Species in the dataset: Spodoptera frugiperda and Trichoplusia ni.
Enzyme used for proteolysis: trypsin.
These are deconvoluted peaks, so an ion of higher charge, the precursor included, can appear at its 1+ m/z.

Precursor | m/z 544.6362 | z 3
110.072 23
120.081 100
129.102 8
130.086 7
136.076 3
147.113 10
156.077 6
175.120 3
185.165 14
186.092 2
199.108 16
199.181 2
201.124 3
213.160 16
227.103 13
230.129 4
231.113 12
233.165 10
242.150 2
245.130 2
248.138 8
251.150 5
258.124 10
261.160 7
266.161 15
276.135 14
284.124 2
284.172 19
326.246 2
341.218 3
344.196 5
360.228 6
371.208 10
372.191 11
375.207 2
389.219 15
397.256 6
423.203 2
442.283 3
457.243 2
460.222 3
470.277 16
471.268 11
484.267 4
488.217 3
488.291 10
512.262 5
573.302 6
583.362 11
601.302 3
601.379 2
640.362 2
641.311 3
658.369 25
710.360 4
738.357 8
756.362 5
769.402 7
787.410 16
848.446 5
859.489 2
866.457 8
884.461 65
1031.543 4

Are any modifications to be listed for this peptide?
No modification to report.

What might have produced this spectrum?
QFIVLFPEGGFLHK, probability 0.99

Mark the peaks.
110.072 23 Imm-H
120.081 100 Imm-F
129.102 8 y1-H2O+
130.086 7 y1-NH3+
136.076 3 none
147.113 10 y1+
156.077 6 none
175.120 3 none
185.165 14 internal-IV-CO
186.092 2 none
199.108 16 internal-PE-CO
199.181 2 none
201.124 3 none
213.160 16 internal-IV
227.103 13 internal-PE
230.129 4 none
231.113 12 none
233.165 10 internal-FI-CO
242.150 2 none
245.130 2 internal-FP
248.138 8 a2+
251.150 5 internal-LH
258.124 10 b2-H2O+
261.160 7 internal-FI
266.161 15 y2-H2O+
276.135 14 b2+
284.124 2 internal-PEG
284.172 19 y2+
326.246 2 internal-IVL
341.218 3 none
344.196 5 none
360.228 6 internal-FIV
371.208 10 b3-H2O+
372.191 11 b3-NH3+
375.207 2 none
389.219 15 b3+
397.256 6 y3+
423.203 2 none
442.283 3 none
457.243 2 none
460.222 3 none
470.277 16 b4-H2O+
471.268 11 none
484.267 4 none
488.217 3 internal-PEGGF
488.291 10 b4+
512.262 5 none
573.302 6 none
583.362 11 b5-H2O+
601.302 3 internal-PEGGFL
601.379 2 none
640.362 2 none
641.311 3 none
658.369 25 y6+
710.360 4 none
738.357 8 none
756.362 5 none
769.402 7 y7-H2O+
787.410 16 y7+
848.446 5 none
859.489 2 none
866.457 8 y8-H2O+
884.461 65 y8+
1031.543 4 none

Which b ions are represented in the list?
b2, b3 and b4.

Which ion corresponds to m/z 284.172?
The annotation at m/z 284.172 is y2+, which stands for the last 2 residues (HK), charge 1+.